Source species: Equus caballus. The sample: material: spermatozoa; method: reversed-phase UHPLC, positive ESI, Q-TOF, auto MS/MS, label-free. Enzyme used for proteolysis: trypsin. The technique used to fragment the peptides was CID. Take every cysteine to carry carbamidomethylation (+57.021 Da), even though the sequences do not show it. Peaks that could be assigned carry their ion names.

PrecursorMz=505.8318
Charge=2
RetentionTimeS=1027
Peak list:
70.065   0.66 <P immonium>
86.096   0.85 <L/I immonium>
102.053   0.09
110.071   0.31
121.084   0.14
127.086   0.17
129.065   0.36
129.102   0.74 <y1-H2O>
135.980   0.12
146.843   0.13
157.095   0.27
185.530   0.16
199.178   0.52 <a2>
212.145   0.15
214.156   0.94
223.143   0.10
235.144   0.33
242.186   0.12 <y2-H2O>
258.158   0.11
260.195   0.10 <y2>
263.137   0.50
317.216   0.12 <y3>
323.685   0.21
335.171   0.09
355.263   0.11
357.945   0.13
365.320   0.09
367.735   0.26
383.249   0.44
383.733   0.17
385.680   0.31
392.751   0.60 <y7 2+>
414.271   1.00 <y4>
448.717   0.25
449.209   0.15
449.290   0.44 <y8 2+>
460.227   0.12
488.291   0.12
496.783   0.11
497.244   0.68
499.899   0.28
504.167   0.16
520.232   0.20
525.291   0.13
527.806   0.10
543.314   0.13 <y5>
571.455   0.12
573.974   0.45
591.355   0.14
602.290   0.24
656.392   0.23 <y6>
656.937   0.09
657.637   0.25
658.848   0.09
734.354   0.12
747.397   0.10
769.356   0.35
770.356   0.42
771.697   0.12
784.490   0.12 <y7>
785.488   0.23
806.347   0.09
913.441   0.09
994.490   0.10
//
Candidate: LIKLEPGLK, near certain
Mods: none
Molecular formula: C48H87N11O12
Calculated mass: 1009.6536 Da
Precursor mass error: -4.5 ppm
Matched intensity: 34%
Cleavages seen: 7 of 8
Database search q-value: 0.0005
Organism: Equus caballus
Stretches of unproven order: L8-K9